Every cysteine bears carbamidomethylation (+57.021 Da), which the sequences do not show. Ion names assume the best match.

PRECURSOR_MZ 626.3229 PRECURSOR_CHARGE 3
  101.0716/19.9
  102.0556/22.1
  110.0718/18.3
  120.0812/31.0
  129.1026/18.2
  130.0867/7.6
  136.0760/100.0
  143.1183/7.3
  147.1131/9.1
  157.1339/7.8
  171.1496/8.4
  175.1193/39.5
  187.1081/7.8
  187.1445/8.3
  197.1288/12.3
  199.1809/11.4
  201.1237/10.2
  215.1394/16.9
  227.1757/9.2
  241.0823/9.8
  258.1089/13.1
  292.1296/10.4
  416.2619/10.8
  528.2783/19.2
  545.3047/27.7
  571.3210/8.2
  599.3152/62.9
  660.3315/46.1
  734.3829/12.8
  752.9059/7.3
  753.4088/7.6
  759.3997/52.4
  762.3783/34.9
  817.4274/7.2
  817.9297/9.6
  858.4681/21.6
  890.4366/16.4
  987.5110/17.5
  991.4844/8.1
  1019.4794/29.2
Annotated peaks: 175.1193 is y1 | 416.2619 is y3 | 545.3047 is y4 | 660.3315 is y5 | 759.3997 is y6 | 858.4681 is y7 | 987.5110 is y8 | 528.2783 is b4 | 599.3152 is b5 | 762.3783 is b6 | 890.4366 is b7 | 1019.4794 is b8 | 571.3210 is a5 | 734.3829 is a6 | 991.4844 is a8 | 258.1089 is internal QQ[Deamidated] | 292.1296 is internal YQ | 101.0716 is Q immonium | 102.0556 is E immonium | 136.0760 is Y immonium
Leading candidate: RELEAYQQ[Deamidated]VVDQ[Deamidated]QLR (confidence 95%)
Mods: deamidation on Q8 and deamidation on Q12
Elemental formula: C80H129N23O29
Error: +7.6 ppm
Matched intensity: 72%
Cleavages seen: 10 of 14
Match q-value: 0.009
Neutral mass: 1875.947 Da
Order taken from the database: R1-E4, Q13-L14

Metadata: Experimental condition: material: painting ground layer (canvas). For digestion, trypsin was used. Note that the data were acquired on Q Exactive HF with HCD fragmentation.